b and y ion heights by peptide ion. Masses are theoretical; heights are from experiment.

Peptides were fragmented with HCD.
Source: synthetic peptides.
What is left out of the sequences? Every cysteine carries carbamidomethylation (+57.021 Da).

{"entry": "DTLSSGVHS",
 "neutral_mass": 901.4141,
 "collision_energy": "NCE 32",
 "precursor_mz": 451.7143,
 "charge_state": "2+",
 "peaks": [[573.263,100,"y6"],[243.109,97,"y2"],[686.347,42,"y7"],[217.082,41,"b2"],[486.231,39,"y5"],[399.199,17,"y4"],[342.177,5,"y3"],[330.166,2,"b3"],[417.198,2,"b4"]]}

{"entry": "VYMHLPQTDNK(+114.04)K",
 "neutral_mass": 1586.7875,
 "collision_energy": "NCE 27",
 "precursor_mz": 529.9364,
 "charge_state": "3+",
 "peaks": [[744.867,100,"y11^2+"],[944.480,90,"y7"],[663.335,80,"y10^2+"],[719.368,80,"y5"],[618.321,43,"y4"],[644.323,42,"b5"],[472.743,36,"y7^2+"],[263.139,34,"b2"],[503.294,34,"y3"],[597.815,28,"y9^2+"],[147.113,21,"y1"],[435.221,18,"b7^2+"],[531.238,17,"b4"],[1057.564,17,"y8"],[389.251,13,"y2"],[869.434,9,"b7"],[360.188,7,"y5^2+"],[741.375,7,"b6"],[847.427,7,"y6"],[485.744,6,"b8^2+"],[529.285,6,"y8^2+"],[322.665,4,"b5^2+"],[252.150,3,"y3^2+"]]}

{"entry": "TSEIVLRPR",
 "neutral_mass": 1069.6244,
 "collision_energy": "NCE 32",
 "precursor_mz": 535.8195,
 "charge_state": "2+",
 "peaks": [[377.258,100,"y6^2+"],[318.130,70,"b3"],[485.296,60,"y8^2+"],[272.172,50,"y2"],[640.425,50,"y5"],[189.087,40,"b2"],[431.214,40,"b4"],[441.780,40,"y7^2+"],[541.357,40,"y4"],[175.119,30,"y1"],[753.509,30,"y6"],[799.467,30,"b7"],[320.716,20,"y5^2+"],[428.273,20,"y3"],[882.552,20,"y7"],[530.282,10,"b5"],[896.520,10,"b8"]]}

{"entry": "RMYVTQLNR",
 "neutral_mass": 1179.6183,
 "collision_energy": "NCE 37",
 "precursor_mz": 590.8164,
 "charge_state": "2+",
 "peaks": [[175.119,100,"y1"],[893.484,69,"y7"],[1024.524,69,"y8"],[779.387,59,"b6"],[550.281,41,"b4"],[631.352,31,"y5"],[651.328,28,"b5"],[730.421,26,"y6"],[892.471,26,"b7"],[1006.514,26,"b8"],[451.212,13,"b3"],[289.162,10,"y2"],[530.305,10,"y4"],[288.149,8,"b2"],[326.168,8,"b5^2+"],[402.246,8,"y3"]]}

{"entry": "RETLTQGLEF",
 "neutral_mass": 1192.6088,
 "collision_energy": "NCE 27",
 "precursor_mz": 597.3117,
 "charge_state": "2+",
 "peaks": [[899.495,100,"b8"],[786.410,95,"b7"],[1028.537,55,"b9"],[393.709,46,"b7^2+"],[166.086,43,"y1"],[729.389,33,"b6"],[295.129,18,"y2"],[601.330,18,"b5"],[500.283,15,"b4"],[450.251,10,"b8^2+"],[514.772,6,"b9^2+"],[365.198,4,"b6^2+"],[593.293,3,"y5"],[387.199,2,"b3"],[408.213,2,"y3"],[465.234,2,"y4"],[694.341,2,"y6"],[286.151,1,"b2"]]}

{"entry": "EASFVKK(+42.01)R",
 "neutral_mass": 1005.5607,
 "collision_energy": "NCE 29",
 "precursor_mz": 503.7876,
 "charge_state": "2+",
 "peaks": [[403.748,100,"y6^2+"],[473.319,84,"y3"],[572.388,67,"y4"],[806.488,59,"y6"],[439.266,52,"y7^2+"],[719.456,37,"y5"],[360.232,29,"y5^2+"],[345.224,25,"y2"],[201.087,22,"b2"],[175.119,15,"y1"],[288.119,13,"b3"],[286.698,10,"y4^2+"],[435.187,5,"b4"],[877.525,5,"y7"],[832.456,3,"b7"],[534.256,1,"b5"]]}

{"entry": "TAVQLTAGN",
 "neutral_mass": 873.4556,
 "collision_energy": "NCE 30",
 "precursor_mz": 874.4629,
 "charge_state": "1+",
 "peaks": [[272.160,100,"b3"],[173.092,43,"b2"],[261.119,30,"y3"],[603.310,19,"y6"],[362.167,10,"y4"],[614.351,10,"b6"],[702.378,6,"y7"]]}

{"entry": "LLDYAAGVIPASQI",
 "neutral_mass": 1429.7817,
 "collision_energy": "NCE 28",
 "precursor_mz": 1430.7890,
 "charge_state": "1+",
 "peaks": [[515.282,100,"y5"],[803.430,76,"b8"],[628.366,39,"y6"],[704.361,24,"b7"],[916.514,24,"b9"],[647.340,10,"b6"],[576.303,8,"b5"],[347.193,6,"y3"],[342.202,5,"b3"],[855.493,4,"y9"],[260.160,3,"y2"],[784.456,3,"y8"],[1084.604,2,"b11"],[505.266,1,"b4"],[926.531,1,"y10"]]}

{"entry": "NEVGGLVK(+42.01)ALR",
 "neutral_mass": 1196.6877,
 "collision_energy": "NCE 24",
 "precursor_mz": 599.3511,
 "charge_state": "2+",
 "peaks": [[855.541,100,"y8"],[244.093,78,"b2"],[954.609,51,"y9"],[343.161,46,"b3"],[628.414,20,"y5"],[529.346,17,"y4"],[477.808,16,"y9^2+"],[798.520,16,"y7"],[359.240,8,"y3"],[175.119,6,"y1"],[400.183,6,"b4"],[288.203,5,"y2"],[741.498,5,"y6"],[570.288,4,"b6"],[428.274,2,"y8^2+"],[457.204,2,"b5"],[669.357,2,"b7"],[839.462,2,"b8"],[399.763,1,"y7^2+"],[910.499,1,"b9"],[1023.583,1,"b10"]]}

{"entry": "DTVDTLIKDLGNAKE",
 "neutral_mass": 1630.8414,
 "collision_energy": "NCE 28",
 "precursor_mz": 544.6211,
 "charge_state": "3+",
 "peaks": [[708.391,100,"y13^2+"],[658.856,76,"y12^2+"],[217.082,33,"b2"],[601.343,22,"y11^2+"],[518.257,12,"y5"],[437.735,7,"y8^2+"],[494.277,7,"y9^2+"],[550.819,7,"y10^2+"],[746.368,7,"y7"],[276.155,6,"y2"],[631.341,5,"y6"],[874.463,5,"y8"],[316.150,4,"b3"],[148.060,3,"y1"],[758.914,3,"y14^2+"],[987.547,3,"y9"],[347.193,2,"y3"],[461.235,2,"y4"],[1001.515,2,"b9"],[431.177,1,"b4"],[532.225,1,"b5"]]}

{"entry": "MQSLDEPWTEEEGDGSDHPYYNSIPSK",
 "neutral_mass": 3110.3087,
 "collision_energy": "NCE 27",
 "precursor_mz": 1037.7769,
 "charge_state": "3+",
 "peaks": [[1204.519,100,"y21^2+"],[331.198,71,"y3"],[1426.612,49,"y25^2+"],[260.106,48,"b2"],[1326.554,33,"y23^2+"],[347.138,23,"b3"],[1269.041,18,"y22^2+"],[1068.536,15,"y9"],[575.249,13,"b5"],[1062.953,13,"y19^2+"],[1383.096,11,"y24^2+"],[704.292,10,"b6"],[1012.429,10,"y18^2+"],[1464.675,8,"y13"],[947.908,7,"y17^2+"],[645.357,5,"y6"],[818.866,5,"y15^2+"],[1155.993,5,"y20^2+"],[147.113,4,"y1"],[234.145,4,"y2"],[732.841,4,"y13^2+"],[883.387,4,"y16^2+"],[460.222,3,"b4"],[1088.472,3,"b9"],[1483.109,3,"b26^2+"],[1490.641,3,"y26^2+"],[1636.724,3,"y15"],[444.282,2,"y4"],[531.314,2,"y5"],[971.483,2,"y8"]]}